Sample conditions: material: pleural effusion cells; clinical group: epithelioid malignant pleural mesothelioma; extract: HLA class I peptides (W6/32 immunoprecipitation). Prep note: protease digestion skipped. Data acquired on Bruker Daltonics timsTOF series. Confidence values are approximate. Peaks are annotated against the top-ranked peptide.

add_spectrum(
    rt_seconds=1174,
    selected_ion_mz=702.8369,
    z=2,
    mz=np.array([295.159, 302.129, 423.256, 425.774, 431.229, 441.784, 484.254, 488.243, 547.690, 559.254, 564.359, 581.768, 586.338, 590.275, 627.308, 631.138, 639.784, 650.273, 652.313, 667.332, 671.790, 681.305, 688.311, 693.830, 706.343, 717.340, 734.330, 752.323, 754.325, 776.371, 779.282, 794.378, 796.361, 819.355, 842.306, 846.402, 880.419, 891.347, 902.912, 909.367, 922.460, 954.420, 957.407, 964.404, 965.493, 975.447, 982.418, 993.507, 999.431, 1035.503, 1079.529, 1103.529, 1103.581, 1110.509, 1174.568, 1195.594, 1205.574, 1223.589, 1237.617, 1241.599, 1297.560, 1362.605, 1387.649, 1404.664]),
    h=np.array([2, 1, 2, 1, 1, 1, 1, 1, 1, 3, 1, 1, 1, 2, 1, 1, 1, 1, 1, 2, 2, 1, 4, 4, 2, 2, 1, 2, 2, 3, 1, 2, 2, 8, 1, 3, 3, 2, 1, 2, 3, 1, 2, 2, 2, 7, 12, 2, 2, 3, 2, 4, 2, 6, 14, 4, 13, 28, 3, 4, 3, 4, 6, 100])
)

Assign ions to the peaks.
y2 = 295.159 | b3 = 302.129 | y3 = 423.256 | b5 = 559.254 | y4 = 586.338 | y10^2 = 652.313 | b6 = 688.311 | precursor-H2O^2 = 693.830 | y5 = 717.340 | b7 = 819.355 | y6 = 846.402 | a8 = 954.420 | y7-H2O = 957.407 | b8-H2O = 964.404 | y7 = 975.447 | b8 = 982.418 | y8 = 1103.529 | b9 = 1110.509 | y9 = 1174.568 | a10 = 1195.594 | b10-H2O = 1205.574 | b10 = 1223.589 | precursor = 1404.664

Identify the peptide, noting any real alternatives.
TEAKEEMYKLY, 0.99

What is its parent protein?
Maspardin (SPG21, Q9NZD8), residues 232 to 242.

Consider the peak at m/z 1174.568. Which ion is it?
Peak at m/z 1174.568, assigned y9: the last 9 residues (AKEEMYKLY), charge 1+.